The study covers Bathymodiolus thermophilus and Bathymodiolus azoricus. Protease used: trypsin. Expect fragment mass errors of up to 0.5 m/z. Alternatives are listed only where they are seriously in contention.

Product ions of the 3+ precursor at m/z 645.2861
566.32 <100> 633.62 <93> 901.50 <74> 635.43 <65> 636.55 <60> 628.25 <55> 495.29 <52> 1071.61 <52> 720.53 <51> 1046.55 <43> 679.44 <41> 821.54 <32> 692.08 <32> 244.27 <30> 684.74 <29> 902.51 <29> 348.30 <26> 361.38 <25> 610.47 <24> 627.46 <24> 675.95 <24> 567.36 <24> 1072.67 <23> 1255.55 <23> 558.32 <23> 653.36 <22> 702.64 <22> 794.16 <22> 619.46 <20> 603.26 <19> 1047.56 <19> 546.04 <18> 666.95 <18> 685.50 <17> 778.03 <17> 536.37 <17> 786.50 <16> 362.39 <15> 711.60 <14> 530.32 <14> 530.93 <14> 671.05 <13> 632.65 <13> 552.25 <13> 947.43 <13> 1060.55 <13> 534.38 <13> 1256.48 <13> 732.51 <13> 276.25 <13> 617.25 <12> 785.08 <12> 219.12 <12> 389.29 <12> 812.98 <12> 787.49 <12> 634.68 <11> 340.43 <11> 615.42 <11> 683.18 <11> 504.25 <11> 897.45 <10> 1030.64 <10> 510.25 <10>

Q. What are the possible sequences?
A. EYSGDTPFDNEIAFSNK
Est. probability: 99%
Competing matches: none

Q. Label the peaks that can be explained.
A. 348.30 [y3], 495.29 [y4], 566.32 [y5], 679.44 [y6], 340.43 [y6^2+], 692.08 [y12^2+], 778.03 [y14^2+], 821.54 [y15^2+], 552.25 [b5], 653.36 [b6], 897.45 [b8], 1255.55 [b11], 628.25 [b11^2+], 684.74 [b12^2+], 720.53 [b13^2+], 794.16 [b14^2+], 619.46 [b11-18^2+], 675.95 [b12-18^2+], 785.08 [b14-18^2+], 567.36 [y5 iso1], 1256.48 [b11 iso1]

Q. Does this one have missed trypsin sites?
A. Missed sites: 0.